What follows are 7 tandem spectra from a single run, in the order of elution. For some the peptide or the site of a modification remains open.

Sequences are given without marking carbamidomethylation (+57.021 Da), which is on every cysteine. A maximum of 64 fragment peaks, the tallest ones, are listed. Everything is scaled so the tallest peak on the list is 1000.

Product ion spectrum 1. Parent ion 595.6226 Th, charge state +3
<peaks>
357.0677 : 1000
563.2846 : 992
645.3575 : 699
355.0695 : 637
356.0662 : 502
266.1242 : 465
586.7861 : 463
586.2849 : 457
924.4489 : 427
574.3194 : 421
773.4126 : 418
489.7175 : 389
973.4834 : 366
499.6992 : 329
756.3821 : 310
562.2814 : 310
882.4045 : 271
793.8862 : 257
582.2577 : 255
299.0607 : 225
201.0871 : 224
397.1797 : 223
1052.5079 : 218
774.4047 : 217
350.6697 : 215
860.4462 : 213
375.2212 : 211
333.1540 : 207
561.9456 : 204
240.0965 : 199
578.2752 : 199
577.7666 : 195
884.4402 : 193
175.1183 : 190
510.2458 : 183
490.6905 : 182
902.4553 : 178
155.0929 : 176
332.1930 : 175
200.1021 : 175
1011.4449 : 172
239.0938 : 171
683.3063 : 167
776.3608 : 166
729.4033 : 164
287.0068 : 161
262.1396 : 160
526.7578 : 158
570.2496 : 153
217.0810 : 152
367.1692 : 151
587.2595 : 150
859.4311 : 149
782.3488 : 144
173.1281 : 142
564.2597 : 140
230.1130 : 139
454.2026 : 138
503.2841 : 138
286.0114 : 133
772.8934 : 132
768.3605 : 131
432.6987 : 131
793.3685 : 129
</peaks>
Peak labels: 262.14 (y2), 375.22 (y3), 503.28 (y4), 574.32 (y5), 645.36 (y6), 773.41 (y7), 902.46 (y8), 973.48 (y9), 230.11 (b2), 367.17 (b3), 454.20 (b4), 582.26 (b5), 683.31 (b6), 882.40 (b8), 1011.44 (b9), 570.25 (b10^2+), 756.38 (y7-NH3), 884.44 (y8-H2O), 564.26 (b5-H2O), 333.15 (b6-H2O^2+), 793.37 (b7-H2O), 397.18 (b7-H2O^2+), 432.70 (b8-H2O^2+)
Assignment: TQHSQTQAEQAAQLDK picked at isotope +1 (99%)
Matched intensity: 32% | Backbone bonds with an ion: 13 of 15 | Species: Cricetulus griseus | Precursor neutral mass: 1783.846 Da (M+1 peak)

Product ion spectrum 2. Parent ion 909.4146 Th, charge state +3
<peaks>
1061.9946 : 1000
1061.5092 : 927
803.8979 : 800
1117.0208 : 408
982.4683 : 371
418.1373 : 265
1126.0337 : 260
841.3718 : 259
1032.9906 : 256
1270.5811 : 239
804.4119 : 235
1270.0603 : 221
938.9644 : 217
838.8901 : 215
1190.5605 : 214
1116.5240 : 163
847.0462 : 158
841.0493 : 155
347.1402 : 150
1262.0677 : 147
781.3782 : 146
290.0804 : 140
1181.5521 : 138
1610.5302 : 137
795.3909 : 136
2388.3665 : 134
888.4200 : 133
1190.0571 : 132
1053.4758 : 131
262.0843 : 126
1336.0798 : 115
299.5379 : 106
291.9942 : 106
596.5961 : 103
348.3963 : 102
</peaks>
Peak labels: 804.41 (y7), 781.38 (y14^2+), 838.89 (y15^2+), 888.42 (y16^2+), 938.96 (y17^2+), 982.47 (y18^2+), 1032.99 (y19^2+), 1061.51 (y20^2+), 1190.06 (y22^2+), 1270.06 (y23^2+), 847.05 (y23^3+), 347.14 (b3), 1116.52 (y21-H2O^2+), 1117.02 (y21-NH3^2+), 1181.55 (y22-NH3^2+), 262.08 (internal-CE-CO), 290.08 (internal-CE), 418.14 (internal-CEQ), 1190.56 (y22^2+ isotope)
Assignment: SVCEQGTSTVDQNSGKQDATVQTER picked at isotope +1 (90%)
Matched intensity: 54% | Backbone bonds with an ion: 10 of 24 | Precursor neutral mass: 2725.222 Da (M+1 peak)

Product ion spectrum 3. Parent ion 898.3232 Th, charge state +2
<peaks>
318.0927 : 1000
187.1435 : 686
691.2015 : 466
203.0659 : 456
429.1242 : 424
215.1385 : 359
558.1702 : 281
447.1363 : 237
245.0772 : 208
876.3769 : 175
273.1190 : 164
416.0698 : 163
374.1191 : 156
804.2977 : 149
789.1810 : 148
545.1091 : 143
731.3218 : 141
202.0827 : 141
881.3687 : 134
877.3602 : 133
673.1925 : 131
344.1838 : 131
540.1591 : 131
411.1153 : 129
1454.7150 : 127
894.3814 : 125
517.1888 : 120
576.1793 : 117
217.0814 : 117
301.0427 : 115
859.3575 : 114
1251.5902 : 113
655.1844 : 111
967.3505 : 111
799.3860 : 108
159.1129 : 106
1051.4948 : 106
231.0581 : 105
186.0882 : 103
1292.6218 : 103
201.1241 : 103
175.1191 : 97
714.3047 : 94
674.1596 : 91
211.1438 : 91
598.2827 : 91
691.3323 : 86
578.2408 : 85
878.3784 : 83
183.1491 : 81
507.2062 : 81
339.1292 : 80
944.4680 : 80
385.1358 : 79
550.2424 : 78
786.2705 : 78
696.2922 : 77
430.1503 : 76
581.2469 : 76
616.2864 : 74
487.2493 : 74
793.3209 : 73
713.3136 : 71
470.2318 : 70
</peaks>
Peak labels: 301.04 (y2), 416.07 (y3), 545.11 (y4), 674.16 (y5), 789.18 (y6), 215.14 (b2), 487.25 (b5), 616.29 (b6), 731.32 (b7), 894.38 (b8), 203.07 (y2-H3PO4), 318.09 (y3-H3PO4), 447.14 (y4-H3PO4), 576.18 (y5-H3PO4), 691.20 (y6-H3PO4), 967.35 (y8-H3PO4), 598.28 (b6-H2O), 713.31 (b7-H2O), 876.38 (b8-H2O), 877.36 (b8-NH3), 187.14 (a2), 186.09 (internal-NA), 201.12 (internal-LS), 202.08 (internal-SN), 217.08 (internal-ED-CO), 245.08 (internal-ED), 273.12 (internal-SNA), 374.12 (internal-DEE), 507.21 (internal-DYID)
Assignment: TLSNAEDYIDEEDS[Phospho]D (99%)
Matched intensity: 60% | Backbone bonds with an ion: 10 of 14 | Species: Cricetulus griseus | Precursor neutral mass: 1794.632 Da

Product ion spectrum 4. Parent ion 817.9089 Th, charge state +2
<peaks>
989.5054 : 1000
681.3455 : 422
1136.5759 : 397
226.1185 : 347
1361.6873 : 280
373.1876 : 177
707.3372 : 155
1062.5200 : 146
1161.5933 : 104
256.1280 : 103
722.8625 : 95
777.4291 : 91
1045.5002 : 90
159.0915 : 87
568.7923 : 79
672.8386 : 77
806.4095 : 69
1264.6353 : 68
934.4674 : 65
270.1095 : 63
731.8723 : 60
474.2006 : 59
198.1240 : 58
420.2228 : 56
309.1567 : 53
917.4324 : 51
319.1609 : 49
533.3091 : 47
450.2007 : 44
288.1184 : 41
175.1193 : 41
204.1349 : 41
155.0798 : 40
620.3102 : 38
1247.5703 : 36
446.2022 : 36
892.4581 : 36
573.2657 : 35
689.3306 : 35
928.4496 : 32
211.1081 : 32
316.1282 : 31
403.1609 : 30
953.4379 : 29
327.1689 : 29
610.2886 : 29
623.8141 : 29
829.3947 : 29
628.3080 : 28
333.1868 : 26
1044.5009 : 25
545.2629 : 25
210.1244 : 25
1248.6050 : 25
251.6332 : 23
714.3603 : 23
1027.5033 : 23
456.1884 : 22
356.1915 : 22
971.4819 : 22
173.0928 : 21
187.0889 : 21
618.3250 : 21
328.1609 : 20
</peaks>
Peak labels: 175.12 (y1), 333.19 (y3), 420.22 (y4), 533.31 (y5), 777.43 (y7), 892.46 (y8), 989.51 (y9), 1136.58 (y10), 568.79 (y10^2+), 1264.64 (y11), 1361.69 (y12), 681.35 (y12^2+), 731.87 (y13^2+), 173.09 (b2), 623.81 (y11-H2O^2+), 672.84 (y12-NH3^2+), 722.86 (y13-H2O^2+), 155.08 (b2-H2O), 256.13 (b3-H2O), 628.31 (b6-H2O), 198.12 (internal-PQ-CO), 226.12 (internal-PQ), 309.16 (internal-TPQ-H2O), 327.17 (internal-TPQ), 373.19 (internal-PQF)
Assignment: ATTPQFPDMILSASR (99%)
Matched intensity: 68% | Backbone bonds with an ion: 11 of 14 | Species: Cricetulus griseus | Precursor neutral mass: 1633.803 Da | Cleavage: one end was not made by the enzyme

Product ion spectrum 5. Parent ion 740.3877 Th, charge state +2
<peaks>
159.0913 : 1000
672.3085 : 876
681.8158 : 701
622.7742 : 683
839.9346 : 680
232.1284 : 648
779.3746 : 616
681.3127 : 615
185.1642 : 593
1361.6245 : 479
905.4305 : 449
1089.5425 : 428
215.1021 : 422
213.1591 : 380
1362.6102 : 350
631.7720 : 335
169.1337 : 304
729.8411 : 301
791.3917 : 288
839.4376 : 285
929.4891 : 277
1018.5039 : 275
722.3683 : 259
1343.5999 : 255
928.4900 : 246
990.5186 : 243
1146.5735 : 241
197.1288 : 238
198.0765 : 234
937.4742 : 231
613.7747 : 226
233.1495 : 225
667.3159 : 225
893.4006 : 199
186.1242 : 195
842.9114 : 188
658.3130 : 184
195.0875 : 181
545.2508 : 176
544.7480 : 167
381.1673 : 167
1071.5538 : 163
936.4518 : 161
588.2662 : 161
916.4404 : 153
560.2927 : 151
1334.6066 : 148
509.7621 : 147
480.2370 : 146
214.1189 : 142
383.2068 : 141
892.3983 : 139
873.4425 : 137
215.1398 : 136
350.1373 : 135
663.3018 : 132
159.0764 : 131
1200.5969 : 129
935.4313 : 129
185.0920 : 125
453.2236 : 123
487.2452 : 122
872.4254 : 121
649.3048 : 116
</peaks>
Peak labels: 233.15 (y2), 791.39 (b6), 905.43 (b7), 453.22 (b7^2+), 1018.50 (b8), 509.76 (b8^2+), 1089.54 (b9), 1146.57 (b10), 215.14 (y2-H2O), 1071.55 (b9-H2O), 990.52 (a8)
Assignment: FRQDLMNIAGTTL (70%); else something unlisted (30%)
Precursor neutral mass: 1478.761 Da

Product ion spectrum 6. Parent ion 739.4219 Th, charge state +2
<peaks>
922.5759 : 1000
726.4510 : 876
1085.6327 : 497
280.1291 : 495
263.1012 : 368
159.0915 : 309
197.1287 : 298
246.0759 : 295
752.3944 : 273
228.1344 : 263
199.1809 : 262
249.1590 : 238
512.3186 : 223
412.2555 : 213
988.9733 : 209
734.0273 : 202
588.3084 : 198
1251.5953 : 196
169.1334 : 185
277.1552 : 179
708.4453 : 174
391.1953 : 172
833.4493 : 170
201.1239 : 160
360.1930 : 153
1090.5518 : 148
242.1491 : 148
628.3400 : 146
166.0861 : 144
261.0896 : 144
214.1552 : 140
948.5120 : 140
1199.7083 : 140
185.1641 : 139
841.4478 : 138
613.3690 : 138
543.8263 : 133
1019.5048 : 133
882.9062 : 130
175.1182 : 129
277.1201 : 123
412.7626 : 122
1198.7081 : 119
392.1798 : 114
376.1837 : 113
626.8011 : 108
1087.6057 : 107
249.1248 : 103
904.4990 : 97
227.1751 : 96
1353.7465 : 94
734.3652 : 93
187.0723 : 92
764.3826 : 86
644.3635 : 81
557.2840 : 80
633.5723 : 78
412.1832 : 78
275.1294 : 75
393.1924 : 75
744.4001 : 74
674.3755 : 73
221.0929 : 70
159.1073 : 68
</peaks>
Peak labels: 166.09 (y1), 280.13 (y2), 752.39 (y6), 512.32 (b5), 613.37 (b6), 726.45 (b7), 412.26 (b8^2+), 922.58 (b9), 1085.63 (b10), 1198.71 (b11), 263.10 (y2-NH3), 376.18 (y3-NH3), 948.51 (y8-H2O), 708.45 (b7-H2O), 169.13 (internal-PV-CO), 197.13 (internal-PV), 201.12 (internal-VT), 228.13 (internal-LN), 249.16 (internal-YL-CO), 277.16 (internal-YL), 360.19 (internal-PVY), 391.20 (internal-YLN), 1199.71 (b11 isotope)
Assignment: KANVVTLPVYLNF (99%)
Matched intensity: 55% | Backbone bonds with an ion: 8 of 12 | Precursor neutral mass: 1476.829 Da | Cleavage: one end was not made by the enzyme

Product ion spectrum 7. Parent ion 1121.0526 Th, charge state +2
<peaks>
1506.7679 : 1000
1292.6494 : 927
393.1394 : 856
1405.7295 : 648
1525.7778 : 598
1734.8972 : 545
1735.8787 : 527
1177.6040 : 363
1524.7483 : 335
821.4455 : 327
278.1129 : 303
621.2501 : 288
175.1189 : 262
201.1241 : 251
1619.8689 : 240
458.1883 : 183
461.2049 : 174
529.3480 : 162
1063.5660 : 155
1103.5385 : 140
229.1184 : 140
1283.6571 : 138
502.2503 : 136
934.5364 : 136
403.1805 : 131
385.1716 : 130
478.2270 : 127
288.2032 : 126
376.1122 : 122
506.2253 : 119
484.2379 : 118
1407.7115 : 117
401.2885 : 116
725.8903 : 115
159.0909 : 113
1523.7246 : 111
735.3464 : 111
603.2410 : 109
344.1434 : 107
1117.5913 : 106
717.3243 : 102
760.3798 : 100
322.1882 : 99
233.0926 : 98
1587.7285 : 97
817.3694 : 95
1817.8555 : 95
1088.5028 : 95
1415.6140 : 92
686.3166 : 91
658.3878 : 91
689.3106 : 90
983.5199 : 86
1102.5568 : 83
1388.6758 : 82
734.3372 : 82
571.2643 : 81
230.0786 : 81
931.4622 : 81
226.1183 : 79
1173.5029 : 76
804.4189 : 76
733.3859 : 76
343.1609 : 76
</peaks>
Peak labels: 175.12 (y1), 288.20 (y2), 401.29 (y3), 529.35 (y4), 658.39 (y5), 821.45 (y6), 934.54 (y7), 1063.57 (y8), 1177.60 (y9), 1292.65 (y10), 1405.73 (y11), 1506.77 (y12), 1619.87 (y13), 1734.90 (y14), 278.11 (b2), 393.14 (b3), 506.23 (b4), 621.25 (b5), 734.34 (b6), 804.42 (y6-NH3), 376.11 (b3-NH3), 603.24 (b5-H2O), 817.37 (b7-H2O), 478.23 (a4), 201.12 (internal-DI-CO), 229.12 (internal-DI), 230.08 (internal-ND), 343.16 (internal-NDI), 344.14 (internal-DID), 458.19 (internal-NDID), 735.35 (b6 isotope)
Assignment: YNDIDLTIDNEIYEQLLR picked at isotope +1 (99%)
Matched intensity: 64% | Backbone bonds with an ion: 16 of 17 | Precursor neutral mass: 2240.091 Da (M+1 peak)

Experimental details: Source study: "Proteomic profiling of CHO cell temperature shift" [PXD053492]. Taxonomy: Cricetulus griseus. Experimental condition: strain: CHO-K1 (monoclonal antibody producing); material: cells; medium: SFM-II; treatment: 37 °C (no shift). Cleavage enzyme: trypsin. Instrument: Orbitrap Eclipse, HCD.